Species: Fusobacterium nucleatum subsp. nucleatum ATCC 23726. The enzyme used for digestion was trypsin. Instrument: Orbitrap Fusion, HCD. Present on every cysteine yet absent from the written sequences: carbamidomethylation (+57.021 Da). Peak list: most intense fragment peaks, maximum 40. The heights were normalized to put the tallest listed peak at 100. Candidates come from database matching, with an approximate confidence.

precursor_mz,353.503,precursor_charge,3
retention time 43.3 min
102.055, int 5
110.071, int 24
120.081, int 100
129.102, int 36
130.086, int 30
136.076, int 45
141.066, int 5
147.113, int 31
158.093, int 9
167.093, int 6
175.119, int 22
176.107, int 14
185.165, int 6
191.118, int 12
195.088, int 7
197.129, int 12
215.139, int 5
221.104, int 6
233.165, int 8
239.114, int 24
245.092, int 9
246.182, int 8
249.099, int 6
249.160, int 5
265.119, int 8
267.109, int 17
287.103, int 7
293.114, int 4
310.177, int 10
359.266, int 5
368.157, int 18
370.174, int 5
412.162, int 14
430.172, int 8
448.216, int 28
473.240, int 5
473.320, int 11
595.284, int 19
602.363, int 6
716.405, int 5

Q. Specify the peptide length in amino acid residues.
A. Peptide length = 8 residues.

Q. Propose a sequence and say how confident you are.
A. AFTHEYYK - 95%

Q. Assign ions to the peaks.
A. 147.113 (y1); 310.177 (y2); 473.240 (y3); 370.174 (y5^2); 129.102 (y1-18); 130.086 (y1-17); 191.118 (a2); 221.104 (int TH-18); 239.114 (int TH); 249.099 (int HE-18); 265.119 (int EY-28); 267.109 (int HE); 293.114 (int EY); 368.157 (int THE); 412.162 (int HEY-18); 430.172 (int HEY); 102.055 (immonium E); 110.071 (immonium H); 120.081 (immonium F); 136.076 (immonium Y)

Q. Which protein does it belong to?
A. Multifunctional fusion protein (msrB, D5RDT2), residues 378 to 385.

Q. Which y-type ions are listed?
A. y1, y2, y3 and y5.

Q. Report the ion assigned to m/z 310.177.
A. m/z 310.177 is assigned as y2, that is, the last 2 residues (YK), charge 1+.

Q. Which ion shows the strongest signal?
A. What appears at m/z 120.081 is immonium F, namely the immonium ion of phenylalanine.